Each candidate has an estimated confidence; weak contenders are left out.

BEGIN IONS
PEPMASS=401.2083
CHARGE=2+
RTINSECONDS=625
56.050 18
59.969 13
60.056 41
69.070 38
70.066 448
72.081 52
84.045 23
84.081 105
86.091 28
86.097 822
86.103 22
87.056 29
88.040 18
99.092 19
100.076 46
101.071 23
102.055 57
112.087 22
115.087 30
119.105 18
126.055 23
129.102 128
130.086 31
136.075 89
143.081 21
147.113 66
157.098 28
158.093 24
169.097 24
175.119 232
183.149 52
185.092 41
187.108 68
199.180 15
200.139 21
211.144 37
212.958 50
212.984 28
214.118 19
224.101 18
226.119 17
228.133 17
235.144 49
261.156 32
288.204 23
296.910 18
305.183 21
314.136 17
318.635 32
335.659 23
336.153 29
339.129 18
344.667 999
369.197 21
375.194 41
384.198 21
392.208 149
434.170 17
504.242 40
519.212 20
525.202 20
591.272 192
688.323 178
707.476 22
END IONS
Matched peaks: 70.07 [imm. P] | 84.05 [imm. E-H2O] | 84.08 [imm. K-NH3] | 86.10 [imm. L/I] | 87.06 [imm. N] | 102.06 [imm. E] | 129.10 [y1-H2O+] | 130.09 [y1-NH3+] | 147.11 [y1+] | 157.10 [internal PS-CO] | 183.15 [a2+] | 185.09 [internal PS] | 211.14 [b2+] | 261.16 [y2+] | 314.14 [internal PSE] | 335.66 [y6-H2O++] | 336.15 [y6-NH3++] | 344.67 [y6++] | 375.19 [y3+] | 392.21 [parent-H2O++] | 504.24 [y4+] | 591.27 [y5+] | 688.32 [y6+]
Match: IPSENNK, probability 0.99
Modified residues: none | Formula: C33H56N10O13 | Theoretical neutral mass: 800.4028 Da | Precursor mass error: -1.0 ppm | Bonds covered: 6 of 6

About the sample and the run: The origin of the sample is Bos taurus. The sample: strain: German Holstein; material: kidney cortex and medulla; medium: total mixed ration, 15% crude protein. Peptides were produced with trypsin as the protease. Analysis was carried out on Q Exactive HF.